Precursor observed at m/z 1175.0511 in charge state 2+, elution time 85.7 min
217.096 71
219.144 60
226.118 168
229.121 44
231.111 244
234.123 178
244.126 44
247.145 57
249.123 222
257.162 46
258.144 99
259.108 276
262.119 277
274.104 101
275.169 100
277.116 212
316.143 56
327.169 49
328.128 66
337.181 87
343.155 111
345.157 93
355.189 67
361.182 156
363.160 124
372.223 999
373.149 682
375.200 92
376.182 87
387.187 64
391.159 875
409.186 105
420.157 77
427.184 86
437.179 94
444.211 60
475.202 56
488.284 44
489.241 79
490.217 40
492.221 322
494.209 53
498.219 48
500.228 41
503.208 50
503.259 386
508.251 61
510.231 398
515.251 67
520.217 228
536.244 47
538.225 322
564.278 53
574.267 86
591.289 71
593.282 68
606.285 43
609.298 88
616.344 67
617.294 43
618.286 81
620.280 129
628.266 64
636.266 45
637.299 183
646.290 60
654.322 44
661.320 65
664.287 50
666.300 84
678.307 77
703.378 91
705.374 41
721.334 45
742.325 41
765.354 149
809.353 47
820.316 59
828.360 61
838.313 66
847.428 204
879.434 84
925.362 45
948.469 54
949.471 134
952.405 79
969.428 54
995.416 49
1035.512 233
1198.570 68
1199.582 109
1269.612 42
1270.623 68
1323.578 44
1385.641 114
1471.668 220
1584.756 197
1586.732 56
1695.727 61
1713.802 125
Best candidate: EFNFVQLSDAYSTGSSLMPQK, probability 0.99
Modifications: none
Precursor error: -5.0 ppm
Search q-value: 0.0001
Protein match: Argininosuccinate lyase (Asl, P20673)
Protein positions: 267-287
Observed mass: 2348.088 Da
Labelled peaks:
275.169,y2
372.223,y3
503.259,y4
616.344,y5
703.378,y6
847.428,y8
948.469,y9
1035.512,y10
1198.570,y11
1269.612,y12
1471.668,y14
1584.756,y15
277.116,b2
391.159,b3
538.225,b4
637.299,b5
765.354,b6
258.144,y2-NH3
259.108,b2-H2O
373.149,b3-H2O
520.217,b4-H2O
620.280,b5-NH3
249.123,a2
363.160,a3
510.231,a4
609.298,a5
226.118,int. PQ
234.123,int. FN-CO
247.145,int. FV
262.119,int. FN
274.104,int. SDA
375.200,int. FVQ
387.187,int. LSDA
409.186,int. FNF
488.284,int. FVQL
489.241,int. NFVQ
508.251,int. FNFV

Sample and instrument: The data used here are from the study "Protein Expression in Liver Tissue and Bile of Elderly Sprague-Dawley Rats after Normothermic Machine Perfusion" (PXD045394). The sample was prepared from Rattus norvegicus. Experimental condition: strain: Sprague-Dawley; material: liver tissue. Protease: trypsin. Measurements were performed with impact II as the instrument.